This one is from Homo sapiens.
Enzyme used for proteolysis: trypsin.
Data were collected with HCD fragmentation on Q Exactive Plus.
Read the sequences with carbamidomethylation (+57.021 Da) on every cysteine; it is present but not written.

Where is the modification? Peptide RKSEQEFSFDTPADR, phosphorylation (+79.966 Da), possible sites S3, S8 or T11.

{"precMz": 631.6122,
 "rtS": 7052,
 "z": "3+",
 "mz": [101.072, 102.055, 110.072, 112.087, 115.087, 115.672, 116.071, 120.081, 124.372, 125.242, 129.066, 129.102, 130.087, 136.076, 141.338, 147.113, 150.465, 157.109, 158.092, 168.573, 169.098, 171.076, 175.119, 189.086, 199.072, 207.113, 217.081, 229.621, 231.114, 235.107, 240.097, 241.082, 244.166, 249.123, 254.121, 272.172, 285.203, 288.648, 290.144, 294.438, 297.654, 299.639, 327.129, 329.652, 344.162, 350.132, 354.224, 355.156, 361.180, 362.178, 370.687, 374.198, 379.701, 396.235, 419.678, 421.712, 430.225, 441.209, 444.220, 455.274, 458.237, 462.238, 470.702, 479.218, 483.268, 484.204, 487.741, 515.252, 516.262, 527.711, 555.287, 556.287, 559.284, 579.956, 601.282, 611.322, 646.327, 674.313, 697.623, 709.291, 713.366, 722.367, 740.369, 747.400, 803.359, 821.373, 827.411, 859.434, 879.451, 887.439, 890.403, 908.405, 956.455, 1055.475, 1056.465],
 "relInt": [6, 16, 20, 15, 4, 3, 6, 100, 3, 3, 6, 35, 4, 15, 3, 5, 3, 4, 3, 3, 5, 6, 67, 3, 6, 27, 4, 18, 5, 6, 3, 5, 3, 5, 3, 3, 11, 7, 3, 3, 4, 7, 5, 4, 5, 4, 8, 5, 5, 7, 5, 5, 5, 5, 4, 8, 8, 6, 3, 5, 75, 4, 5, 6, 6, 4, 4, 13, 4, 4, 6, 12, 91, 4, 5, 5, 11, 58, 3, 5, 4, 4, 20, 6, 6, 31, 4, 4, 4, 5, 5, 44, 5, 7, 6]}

S3 bears the modification, and the peptide is RKS(ph)EQEFSFDTPADR. The evidence from b5(2+) at 355.156, y8 at 908.405 and y9 at 1055.475 fits S3 and not S8. Localization to S3 is in line with y5 at 559.284, y6 at 674.313 and y8 at 908.405; localization to T11 is not.

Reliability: 99%
Peak identities:
175.119,y1
290.144,y2
361.180,y3
458.237,y4
229.621,y4(2+)
559.284,y5
674.313,y6
821.373,y7
908.405,y8
1055.475,y9
285.203,b2
709.291,b5
355.156,b5(2+)
419.678,b6(2+)
157.109,y1-H2O
158.092,y1-NH3
344.162,y3-NH3
441.209,y4-NH3
803.359,y7-H2O
890.403,y8-H2O
354.224,b3-H3PO4
483.268,b4-H3PO4
611.322,b5-H3PO4
740.369,b6-H3PO4
370.687,b6-H3PO4(2+)
887.439,b7-H3PO4
444.220,b7-H3PO4(2+)
484.204,b7-H2O(2+)
487.741,b8-H3PO4(2+)
527.711,b8-H2O(2+)
169.098,int(PA)
189.086,int(DT-CO)
199.072,int(DT-H2O)
207.113,int(FS-CO)
217.081,int(DT)
235.107,int(FS)
350.132,int(SFD)
101.072,immonium Q
102.055,immonium E
112.087,immonium R-NH3
120.081,immonium F